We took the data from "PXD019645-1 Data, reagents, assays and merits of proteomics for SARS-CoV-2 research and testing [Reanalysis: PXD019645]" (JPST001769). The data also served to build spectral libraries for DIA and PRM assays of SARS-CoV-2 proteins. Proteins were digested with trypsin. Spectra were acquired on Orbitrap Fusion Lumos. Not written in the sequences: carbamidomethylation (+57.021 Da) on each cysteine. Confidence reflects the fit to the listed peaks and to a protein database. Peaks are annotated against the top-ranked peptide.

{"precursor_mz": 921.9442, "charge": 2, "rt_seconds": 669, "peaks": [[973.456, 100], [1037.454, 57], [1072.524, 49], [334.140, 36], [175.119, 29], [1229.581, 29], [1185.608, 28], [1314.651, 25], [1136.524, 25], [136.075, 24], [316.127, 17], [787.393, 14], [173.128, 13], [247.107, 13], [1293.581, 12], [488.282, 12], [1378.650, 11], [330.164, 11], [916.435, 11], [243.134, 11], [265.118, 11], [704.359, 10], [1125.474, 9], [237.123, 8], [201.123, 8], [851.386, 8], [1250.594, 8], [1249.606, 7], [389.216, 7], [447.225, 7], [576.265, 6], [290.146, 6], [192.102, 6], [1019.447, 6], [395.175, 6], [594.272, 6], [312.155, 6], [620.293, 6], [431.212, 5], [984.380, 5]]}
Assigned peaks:
y_1	175.12
y_2	290.15
y_3	389.22
y_4	488.28
y_6	704.36
y_7	851.39
y_9	1037.45
y_10	1136.52
y_11	1249.61
y_12	1378.65
b_2	265.12
b_5	594.27
y_7-CH4SO	787.39
y_8-CH4SO	916.44
y_9-CH4SO	973.46
y_9-H2O	1019.45
y_10-CH4SO	1072.52
y_11-CH4SO	1185.61
y_12-CH4SO	1314.65
b_2-H2O	247.11
b_3-H2O	334.14
b_4-H2O	447.23
b_5-H2O	576.27
a_2	237.12
SI-CO internal	173.13
SI internal	201.12
IE internal	243.13
SIE-H2O internal	312.16
SIE internal	330.16
TSIE internal	431.21
Imm-Y	136.08
Ranked matches:
1) YTSIELVGEM(+15.99)SEVVDR | 99%
Modifications: oxidation on M10
Chemical formula: C78H127N19O30S
Calculated monoisotopic mass: 1841.8717 Da
Precursor mass error: +1.2 ppm
Intensity explained: 86%
Backbone bonds with an ion: 11 of 15
Neutral mass: 1841.874 Da